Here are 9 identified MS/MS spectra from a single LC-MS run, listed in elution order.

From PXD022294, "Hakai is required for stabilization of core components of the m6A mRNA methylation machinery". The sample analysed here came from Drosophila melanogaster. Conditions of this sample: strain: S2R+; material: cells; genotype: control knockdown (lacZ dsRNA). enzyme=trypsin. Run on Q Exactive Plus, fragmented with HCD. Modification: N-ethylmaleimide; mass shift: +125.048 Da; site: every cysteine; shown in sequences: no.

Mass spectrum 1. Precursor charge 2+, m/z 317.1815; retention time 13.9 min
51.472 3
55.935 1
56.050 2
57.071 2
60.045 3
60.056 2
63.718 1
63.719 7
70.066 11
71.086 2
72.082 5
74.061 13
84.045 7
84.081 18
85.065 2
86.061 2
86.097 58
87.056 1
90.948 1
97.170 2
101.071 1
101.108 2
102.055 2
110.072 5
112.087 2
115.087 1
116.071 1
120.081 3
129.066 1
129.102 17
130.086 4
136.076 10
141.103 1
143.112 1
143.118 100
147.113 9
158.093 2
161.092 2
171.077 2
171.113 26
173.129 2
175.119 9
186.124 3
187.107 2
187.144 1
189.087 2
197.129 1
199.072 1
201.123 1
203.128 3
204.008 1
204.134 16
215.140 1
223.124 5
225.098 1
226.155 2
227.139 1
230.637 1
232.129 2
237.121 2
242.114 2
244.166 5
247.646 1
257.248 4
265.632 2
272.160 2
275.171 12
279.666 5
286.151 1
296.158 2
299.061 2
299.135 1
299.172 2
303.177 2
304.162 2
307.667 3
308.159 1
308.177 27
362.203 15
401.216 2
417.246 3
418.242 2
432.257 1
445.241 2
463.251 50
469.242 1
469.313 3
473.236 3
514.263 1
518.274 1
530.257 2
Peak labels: imm(S) (60.045); imm(T) (74.061); imm(K-NH3) (84.081); imm(L/I) (86.097); int. AG-CO (101.071); imm(K) (101.108); int. AG (129.066); y1-H2O (129.102); y1-NH3 (130.086); a2 (143.118); y1 (147.113); int. TS-CO (161.092); int. TS-H2O (171.077); b2 (171.113); y2-H2O (186.124); y2-NH3 (187.107); int. LT-CO (187.144); int. TS (189.087); int. LT-H2O (197.129); y2 (204.134); int. LT (215.140); y5-H2O²⁺ (223.124); y5²⁺ (232.129); a3 (244.166); b3 (272.160); y3 (275.171); y6-H2O²⁺ (279.666); p-H2O²⁺ (308.177); y4 (362.203); y5-H2O (445.241); y5 (463.251); b6-H2O (469.242)
Sequence: GLTSAGK, almost certain
Intensity explained: 73%; Protein match: Large ribosomal subunit protein eL15 (RpL15, O17445); Precursor neutral mass: 632.348 Da

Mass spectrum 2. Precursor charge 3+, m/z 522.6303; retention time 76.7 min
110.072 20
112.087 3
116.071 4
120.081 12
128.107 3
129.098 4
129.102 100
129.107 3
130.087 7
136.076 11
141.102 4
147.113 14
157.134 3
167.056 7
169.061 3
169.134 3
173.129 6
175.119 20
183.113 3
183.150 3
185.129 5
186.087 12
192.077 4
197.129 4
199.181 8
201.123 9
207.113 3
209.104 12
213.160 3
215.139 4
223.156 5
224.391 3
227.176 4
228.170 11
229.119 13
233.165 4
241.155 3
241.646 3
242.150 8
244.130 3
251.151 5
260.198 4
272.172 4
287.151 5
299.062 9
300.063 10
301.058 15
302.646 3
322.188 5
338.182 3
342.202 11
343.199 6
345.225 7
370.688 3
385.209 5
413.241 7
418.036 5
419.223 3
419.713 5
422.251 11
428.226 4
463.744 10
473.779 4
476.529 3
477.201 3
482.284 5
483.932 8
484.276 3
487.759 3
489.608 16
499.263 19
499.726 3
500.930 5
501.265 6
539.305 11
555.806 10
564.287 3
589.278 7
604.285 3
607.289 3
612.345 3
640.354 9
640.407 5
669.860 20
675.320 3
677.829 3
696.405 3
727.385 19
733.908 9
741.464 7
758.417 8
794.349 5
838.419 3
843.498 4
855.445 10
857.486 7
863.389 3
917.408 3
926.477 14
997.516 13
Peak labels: imm(H) (110.072); imm(R-NH3) (112.087); y1 (175.119); b2 (228.170); y4²⁺ (241.646); int. DLL (342.202); b3 (343.199); y3 (345.225); int. DLLA (413.241); y8-H2O²⁺ (419.223); y8-NH3²⁺ (419.713); y8²⁺ (428.226); y9²⁺ (463.744); y4 (482.284); y14³⁺ (489.608); y10²⁺ (499.263); y5 (539.305); y11²⁺ (555.806); y12²⁺ (612.345); y6 (640.354); b6 (640.407); y13²⁺ (669.860); y7 (727.385); y14²⁺ (733.908); y8-NH3 (838.419); y8 (855.445); y9 (926.477); y10 (997.516)
Sequence: VKDLLAAQSTGHGLR, almost certain
Intensity explained: 37%; Protein match: Kinesin-like protein Klp98A (Klp98A, Q9VB25); Precursor neutral mass: 1564.869 Da

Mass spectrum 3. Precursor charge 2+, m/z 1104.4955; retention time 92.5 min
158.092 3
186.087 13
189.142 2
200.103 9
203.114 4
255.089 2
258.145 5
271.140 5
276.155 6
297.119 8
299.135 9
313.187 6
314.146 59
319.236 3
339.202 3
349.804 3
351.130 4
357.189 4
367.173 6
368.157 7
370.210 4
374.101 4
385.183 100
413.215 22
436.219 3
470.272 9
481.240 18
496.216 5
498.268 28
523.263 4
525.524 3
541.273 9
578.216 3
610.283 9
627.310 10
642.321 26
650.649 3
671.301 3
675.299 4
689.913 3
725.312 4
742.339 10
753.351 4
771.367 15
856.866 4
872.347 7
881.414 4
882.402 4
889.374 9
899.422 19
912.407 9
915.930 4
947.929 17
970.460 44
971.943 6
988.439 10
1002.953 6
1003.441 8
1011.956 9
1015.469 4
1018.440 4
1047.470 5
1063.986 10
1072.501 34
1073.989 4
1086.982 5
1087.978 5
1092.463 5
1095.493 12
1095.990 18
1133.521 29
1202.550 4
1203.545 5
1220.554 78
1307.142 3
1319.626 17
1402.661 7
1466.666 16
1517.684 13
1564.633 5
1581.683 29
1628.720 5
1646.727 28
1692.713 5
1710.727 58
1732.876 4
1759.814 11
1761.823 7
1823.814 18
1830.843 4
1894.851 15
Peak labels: a2 (158.092); b2 (186.087); int. AQ (200.103); y2-H2O (258.145); int. AQA (271.140); y2 (276.155); b3-NH3 (297.119); int. QAI (313.187); b3 (314.146); a4 (357.189); b4-H2O (367.173); b4-NH3 (368.157); b4 (385.183); y3 (413.215); a5 (470.272); b5-NH3 (481.240); int. ETQH (496.216); b5 (498.268); y4-H2O (523.263); y4 (541.273); b6-NH3 (610.283); b6 (627.310); y5 (642.321); b7-NH3 (725.312); b7 (742.339); y6-H2O (753.351); y6 (771.367); b8-NH3 (872.347); y7-H2O (881.414); y7-NH3 (882.402); b8 (889.374); y7 (899.422); y15²⁺ (912.407); y16-CH4SO²⁺ (915.930); y16²⁺ (947.929); y8 (970.460); b9 (988.439); y17-H2O²⁺ (1002.953); y17-NH3²⁺ (1003.441); y17²⁺ (1011.956); y18²⁺ (1047.470); p-CH4SO²⁺ (1072.501); p-H2O²⁺ (1095.493); p-NH3²⁺ (1095.990); y9 (1133.521); y10-H2O (1202.550); y10-H2O M+1 (1203.545); y10 (1220.554); y11 (1319.626); y12-CH4SO (1402.661); y12 (1466.666); y13-CH4SO (1517.684); y13 (1581.683); y14-CH4SO (1646.727); y14-H2O (1692.713); y14 (1710.727); y15-CH4SO (1759.814); y15 (1823.814); y16-CH4SO (1830.843); y16 (1894.851)
Sequence: NAQAIEDM[Oxidation]VSYAQETQHEK, almost certain
Intensity explained: 88%; Protein match: 26S proteasome non-ATPase regulatory subunit 1 (Rpn2, Q9V3P6); Precursor neutral mass: 2206.976 Da

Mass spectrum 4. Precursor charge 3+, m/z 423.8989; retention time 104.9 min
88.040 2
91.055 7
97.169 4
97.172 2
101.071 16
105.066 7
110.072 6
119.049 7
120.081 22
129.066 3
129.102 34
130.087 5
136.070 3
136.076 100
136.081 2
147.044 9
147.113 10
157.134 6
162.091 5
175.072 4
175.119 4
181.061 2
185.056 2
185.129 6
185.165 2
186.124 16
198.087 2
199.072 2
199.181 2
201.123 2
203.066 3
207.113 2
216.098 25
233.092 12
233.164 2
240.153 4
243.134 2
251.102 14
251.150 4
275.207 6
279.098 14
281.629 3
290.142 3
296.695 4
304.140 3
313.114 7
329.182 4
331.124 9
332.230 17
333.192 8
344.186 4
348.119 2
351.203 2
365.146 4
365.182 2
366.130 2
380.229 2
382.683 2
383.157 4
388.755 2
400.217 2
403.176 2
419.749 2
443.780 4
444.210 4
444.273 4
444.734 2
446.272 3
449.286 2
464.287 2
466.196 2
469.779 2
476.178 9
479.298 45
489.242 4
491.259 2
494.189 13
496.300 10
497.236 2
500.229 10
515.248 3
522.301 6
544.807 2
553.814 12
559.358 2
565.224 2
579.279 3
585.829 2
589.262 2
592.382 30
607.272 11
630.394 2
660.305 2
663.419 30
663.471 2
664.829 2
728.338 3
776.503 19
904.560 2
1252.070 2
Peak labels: imm(D) (88.040); imm(Q) (101.071); imm(F) (120.081); y1-H2O (129.102); y1-NH3 (130.087); imm(Y) (136.076); y1 (147.113); int. IA-CO (157.134); int. DS-CO (175.072); int. DS-H2O (185.056); int. IA (185.129); int. GK (186.124); int. SQ-H2O (198.087); int. DS (203.066); int. SQ (216.098); y4²⁺ (240.153); a2 (251.102); y2 (275.207); b2 (279.098); y5²⁺ (296.695); int. DSQ-H2O (313.114); int. SQI (329.182); int. DSQ (331.124); y3 (332.230); int. FGK (333.192); b3-H2O (348.119); b3 (366.130); y7²⁺ (388.755); int. SQIA (400.217); int. DSQI (444.210); y8-NH3²⁺ (444.273); a4 (466.196); b4-H2O (476.178); y4 (479.298); b4 (494.189); y9²⁺ (496.300); y10-H2O²⁺ (544.807); y10²⁺ (553.814); a5 (579.279); b5-H2O (589.262); y5 (592.382); b5 (607.272); b6-H2O (660.305); y6 (663.419); y7 (776.503); y8 (904.560)
Sequence: YDSQIAIFGKK, almost certain
Intensity explained: 75%; Protein match: E1 ubiquitin-activating enzyme (Uba1, Q8T0L3); Precursor neutral mass: 1268.675 Da

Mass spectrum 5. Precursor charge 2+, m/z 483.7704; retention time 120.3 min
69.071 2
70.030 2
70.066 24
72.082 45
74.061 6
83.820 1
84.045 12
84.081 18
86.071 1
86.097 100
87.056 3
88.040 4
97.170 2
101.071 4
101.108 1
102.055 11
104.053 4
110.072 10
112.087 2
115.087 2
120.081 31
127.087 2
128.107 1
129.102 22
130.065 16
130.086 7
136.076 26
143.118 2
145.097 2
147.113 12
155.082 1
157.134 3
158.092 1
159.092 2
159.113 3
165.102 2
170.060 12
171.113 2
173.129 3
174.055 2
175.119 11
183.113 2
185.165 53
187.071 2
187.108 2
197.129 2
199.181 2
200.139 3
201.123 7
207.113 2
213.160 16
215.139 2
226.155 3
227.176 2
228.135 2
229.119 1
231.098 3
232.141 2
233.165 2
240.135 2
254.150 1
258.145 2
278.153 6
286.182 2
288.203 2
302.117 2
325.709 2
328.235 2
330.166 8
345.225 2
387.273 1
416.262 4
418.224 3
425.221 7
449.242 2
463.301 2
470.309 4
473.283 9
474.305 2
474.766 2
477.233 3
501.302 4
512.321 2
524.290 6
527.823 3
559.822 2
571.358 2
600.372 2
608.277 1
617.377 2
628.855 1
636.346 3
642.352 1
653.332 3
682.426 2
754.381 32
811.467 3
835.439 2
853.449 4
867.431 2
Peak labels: imm(V) (72.082); imm(T) (74.061); imm(E-H2O) (84.045); imm(K-NH3) (84.081); imm(L/I) (86.097); imm(K) (101.108); imm(E) (102.055); imm(M) (104.053); imm(F) (120.081); y1-H2O (129.102); y1-NH3 (130.086); y1 (147.113); int. VT-CO (173.129); int. VT-H2O (183.113); a2 (185.165); int. VT (201.123); b2 (213.160); int. EV (229.119); int. TE (231.098); y2 (278.153); int. VTE (330.166); y7-H2O²⁺ (418.224); y3 (425.221); p-H2O²⁺ (474.766); int. TEVF (477.233); y4 (524.290); y5 (653.332); y6 (754.381); y7-H2O (835.439); y7 (853.449)
Sequence: LVTEVFMK, almost certain
Intensity explained: 64%; Precursor neutral mass: 965.526 Da

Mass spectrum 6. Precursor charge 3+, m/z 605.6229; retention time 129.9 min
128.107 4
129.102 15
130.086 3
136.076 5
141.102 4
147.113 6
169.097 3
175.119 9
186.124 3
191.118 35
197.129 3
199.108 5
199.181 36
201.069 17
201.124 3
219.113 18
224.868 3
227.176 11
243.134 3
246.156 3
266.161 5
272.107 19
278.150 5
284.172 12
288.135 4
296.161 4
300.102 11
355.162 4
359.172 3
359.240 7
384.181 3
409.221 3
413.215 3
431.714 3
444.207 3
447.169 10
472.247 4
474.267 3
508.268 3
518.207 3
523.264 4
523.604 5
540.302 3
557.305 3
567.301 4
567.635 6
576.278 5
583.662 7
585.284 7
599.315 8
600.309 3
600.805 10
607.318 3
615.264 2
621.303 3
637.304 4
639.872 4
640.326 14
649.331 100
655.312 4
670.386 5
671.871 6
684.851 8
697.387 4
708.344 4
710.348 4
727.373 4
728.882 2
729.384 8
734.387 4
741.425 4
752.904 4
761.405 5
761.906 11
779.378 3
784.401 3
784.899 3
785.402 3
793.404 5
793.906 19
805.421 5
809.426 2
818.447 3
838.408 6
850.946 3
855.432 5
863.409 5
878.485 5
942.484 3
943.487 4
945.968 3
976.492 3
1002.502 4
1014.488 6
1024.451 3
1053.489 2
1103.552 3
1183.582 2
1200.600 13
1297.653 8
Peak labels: y1-H2O (129.102); y1-NH3 (130.086); int. AP-CO (141.102); y1 (147.113); int. AP (169.097); a2 (191.118); int. PT (199.108); b2 (219.113); y2-H2O (266.161); int. AC-CO (272.107); int. PPT-H2O (278.150); y2 (284.172); int. PPT (296.161); int. AC (300.102); y3 (413.215); int. QSVE (444.207); b3 (447.169); b4 (518.207); y5 (599.315); y10²⁺ (600.805); b5 (615.264); y11-H2O²⁺ (640.326); y11²⁺ (649.331); y12²⁺ (684.851); y6-NH3 (710.348); y6 (727.373); y7-NH3 (838.408); y7 (855.432); y8 (1002.502); y9 (1103.552); y10-NH3 (1183.582); y10 (1200.600); y11 (1297.653)
Sequence: FACAPPTFQQSVEHK, almost certain
Intensity explained: 51%; Protein match: Protein MON2 homolog (mon2, Q9VLT1); Precursor neutral mass: 1813.847 Da
Further peaks fit a co-eluting peptide: LIEDKASIHALM[Oxidation]DLAR, charge 3, m/z 604.66; its peaks: y1 (175.119); b2 (227.176); y2 (246.156); y3 (359.240); y4 (474.267); y5 (621.303); y6 (734.387); y7 (805.421); y8 (942.484)

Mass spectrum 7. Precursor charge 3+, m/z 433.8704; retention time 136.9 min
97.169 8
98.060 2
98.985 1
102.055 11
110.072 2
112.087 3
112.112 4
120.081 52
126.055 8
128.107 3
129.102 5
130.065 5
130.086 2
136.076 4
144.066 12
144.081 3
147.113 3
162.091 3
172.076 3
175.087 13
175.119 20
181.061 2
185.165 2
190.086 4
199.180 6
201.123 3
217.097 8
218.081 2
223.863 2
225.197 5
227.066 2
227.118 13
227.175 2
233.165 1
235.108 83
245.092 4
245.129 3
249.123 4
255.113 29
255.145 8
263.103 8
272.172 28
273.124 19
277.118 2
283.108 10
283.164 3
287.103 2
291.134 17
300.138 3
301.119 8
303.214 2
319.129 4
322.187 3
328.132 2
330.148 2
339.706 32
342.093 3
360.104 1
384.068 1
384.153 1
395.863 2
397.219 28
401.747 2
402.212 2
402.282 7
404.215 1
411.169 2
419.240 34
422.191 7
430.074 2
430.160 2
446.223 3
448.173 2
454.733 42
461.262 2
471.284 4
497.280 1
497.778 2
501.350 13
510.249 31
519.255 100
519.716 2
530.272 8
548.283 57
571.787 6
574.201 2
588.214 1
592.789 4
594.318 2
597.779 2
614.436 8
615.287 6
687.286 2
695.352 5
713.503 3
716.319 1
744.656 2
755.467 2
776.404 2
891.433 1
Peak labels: imm(E) (102.055); imm(R-NH3) (112.087); imm(F) (120.081); y1 (175.119); int. LS (201.123); a2 (235.108); b2-H2O (245.092); int. FE-CO (249.123); b2 (263.103); int. FE (277.118); y4²⁺ (283.164); y2 (322.187); y5²⁺ (339.706); int. EDD-H2O (342.093); int. EDD (360.104); y6²⁺ (397.219); y7-NH3²⁺ (446.223); y7²⁺ (454.733); y3-NH3 (461.262); y8-H2O²⁺ (510.249); y8²⁺ (519.255); y9²⁺ (592.789); y6-NH3 (776.404); y7-NH3 (891.433)
Sequence: DFEDDLSRFR, almost certain
Intensity explained: 49%; Protein match: Eukaryotic translation initiation factor 3 subunit C (eIF3c, A1ZAX1); Precursor neutral mass: 1298.589 Da

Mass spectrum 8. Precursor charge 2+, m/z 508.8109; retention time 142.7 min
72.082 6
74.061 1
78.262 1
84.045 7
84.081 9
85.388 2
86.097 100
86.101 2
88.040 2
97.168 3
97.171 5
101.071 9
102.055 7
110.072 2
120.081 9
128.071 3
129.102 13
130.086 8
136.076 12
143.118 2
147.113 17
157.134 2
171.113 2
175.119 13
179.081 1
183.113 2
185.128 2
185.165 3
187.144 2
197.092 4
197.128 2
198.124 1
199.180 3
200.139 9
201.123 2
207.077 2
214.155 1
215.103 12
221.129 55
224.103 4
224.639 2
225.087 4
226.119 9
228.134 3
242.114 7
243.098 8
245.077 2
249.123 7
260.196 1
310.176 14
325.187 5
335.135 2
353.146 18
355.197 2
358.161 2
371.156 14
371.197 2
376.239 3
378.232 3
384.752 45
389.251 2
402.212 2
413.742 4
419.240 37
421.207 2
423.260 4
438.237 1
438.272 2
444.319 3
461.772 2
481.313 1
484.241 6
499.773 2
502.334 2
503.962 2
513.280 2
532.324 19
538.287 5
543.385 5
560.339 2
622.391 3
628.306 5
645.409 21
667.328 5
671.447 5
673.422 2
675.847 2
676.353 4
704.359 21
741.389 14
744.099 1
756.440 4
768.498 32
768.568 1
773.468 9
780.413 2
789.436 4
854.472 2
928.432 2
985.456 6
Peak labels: imm(V) (72.082); a1 (74.061); imm(Q-NH3) (84.045); imm(K-NH3) (84.081); imm(L/I) (86.097); imm(Q) (101.071); imm(F) (120.081); y1-H2O (129.102); y1-NH3 (130.086); y1 (147.113); a2 (221.129); b2 (249.123); y2 (260.196); int. PQV (325.187); y7-NH3²⁺ (376.239); y7²⁺ (384.752); int. PQVI (438.272); y4 (444.319); y5 (543.385); int. PQVIAL (622.391); y6 (671.447); y7 (768.498)
Sequence: TFPQVIALK, almost certain
Intensity explained: 46%; Protein match: Zinc finger protein hangover (hang, Q9VXG1); Precursor neutral mass: 1015.607 Da

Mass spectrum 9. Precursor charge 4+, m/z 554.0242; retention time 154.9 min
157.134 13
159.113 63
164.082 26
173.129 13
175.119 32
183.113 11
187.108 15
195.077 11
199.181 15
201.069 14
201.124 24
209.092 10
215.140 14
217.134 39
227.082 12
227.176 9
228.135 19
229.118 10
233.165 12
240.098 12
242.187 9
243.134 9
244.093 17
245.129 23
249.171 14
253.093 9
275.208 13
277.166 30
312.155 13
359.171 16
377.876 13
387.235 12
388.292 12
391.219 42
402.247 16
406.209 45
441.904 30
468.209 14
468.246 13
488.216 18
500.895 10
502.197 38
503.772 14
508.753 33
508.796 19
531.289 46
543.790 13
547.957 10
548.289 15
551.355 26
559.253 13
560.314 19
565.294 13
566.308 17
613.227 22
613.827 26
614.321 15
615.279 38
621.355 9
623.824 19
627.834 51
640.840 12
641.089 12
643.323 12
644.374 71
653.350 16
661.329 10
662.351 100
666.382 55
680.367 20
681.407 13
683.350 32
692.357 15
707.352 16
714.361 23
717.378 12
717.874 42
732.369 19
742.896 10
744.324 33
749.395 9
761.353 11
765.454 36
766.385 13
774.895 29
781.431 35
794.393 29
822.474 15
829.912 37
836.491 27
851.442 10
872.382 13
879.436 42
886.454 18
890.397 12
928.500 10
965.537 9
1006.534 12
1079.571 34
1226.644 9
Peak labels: y2 (275.208); int. PFN (359.171); y3 (388.292); y11³⁺ (441.904); int. LEQP (468.246); int. PFNE (488.216); b4-H2O (502.197); y9-H2O²⁺ (531.289); y4 (551.355); b9-NH3²⁺ (559.253); y14³⁺ (565.294); y10²⁺ (613.827); b5-H2O (615.279); y11-H2O²⁺ (653.350); y11²⁺ (662.351); y5 (666.382); y12-H2O²⁺ (717.378); y12-NH3²⁺ (717.874); b6-H2O (744.324); y6 (765.454); y7 (836.491); b7-H2O (872.382); b7 (890.397); y8 (965.537); y9 (1079.571); y10 (1226.644)
Sequence: EM[Oxidation]KDLEQPFNEAVDYLKK, almost certain
Intensity explained: 33%; Protein match: Structural maintenance of chromosomes protein (glu, Q9U6I2); Precursor neutral mass: 2212.068 Da